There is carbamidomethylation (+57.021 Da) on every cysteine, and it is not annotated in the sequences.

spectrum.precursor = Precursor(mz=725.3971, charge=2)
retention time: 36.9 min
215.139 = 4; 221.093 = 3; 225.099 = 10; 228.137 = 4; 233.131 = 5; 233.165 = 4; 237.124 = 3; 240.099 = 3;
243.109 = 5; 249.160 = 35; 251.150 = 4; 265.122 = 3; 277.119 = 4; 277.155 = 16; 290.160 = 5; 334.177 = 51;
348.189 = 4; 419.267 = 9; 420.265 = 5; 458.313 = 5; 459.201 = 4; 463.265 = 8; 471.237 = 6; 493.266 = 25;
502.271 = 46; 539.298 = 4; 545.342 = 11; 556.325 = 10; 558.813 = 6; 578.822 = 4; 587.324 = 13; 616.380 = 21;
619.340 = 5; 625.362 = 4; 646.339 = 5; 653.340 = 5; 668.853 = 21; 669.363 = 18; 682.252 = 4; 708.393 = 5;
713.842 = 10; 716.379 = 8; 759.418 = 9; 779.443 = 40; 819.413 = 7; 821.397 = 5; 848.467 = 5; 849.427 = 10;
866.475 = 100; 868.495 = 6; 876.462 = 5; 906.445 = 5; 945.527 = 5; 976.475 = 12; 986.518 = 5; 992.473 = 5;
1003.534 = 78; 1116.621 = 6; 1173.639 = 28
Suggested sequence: IYGIHSYASGLLR
Posterior probability: 0.99
Runners-up: none close
Modified residues: none | Chemical formula: C67H104N18O18 | Explained intensity: 71% | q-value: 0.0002 | Observed mass: 1448.780 Da | Order taken from the database: G10-R13
Fragment matches: {"866.475": "y8+", "1003.534": "y9+", "334.177": "b3+", "502.271": "y9++", "779.443": "y7+", "249.160": "a2+", "1173.639": "y11+", "493.266": "y9-H2O++", "668.853": "y12++", "616.380": "y6+", "277.155": "b2+", "587.324": "y11++", "545.342": "y5+", "225.099": "HS internal", "1116.621": "y10+", "471.237": "YGIH internal", "558.813": "y10++", "848.467": "y8-H2O+", "653.340": "b6-H2O+", "458.313": "y4+", "251.150": "IH internal", "459.201": "HSYA internal", "221.093": "YG internal"}

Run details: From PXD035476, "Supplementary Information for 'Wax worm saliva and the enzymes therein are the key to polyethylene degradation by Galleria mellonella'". The sample comes from Galleria mellonella. Conditions of this sample: material: saliva; time: larva; medium: beeswax. Proteolysis was carried out with trypsin. The instrument was Q Exactive HF.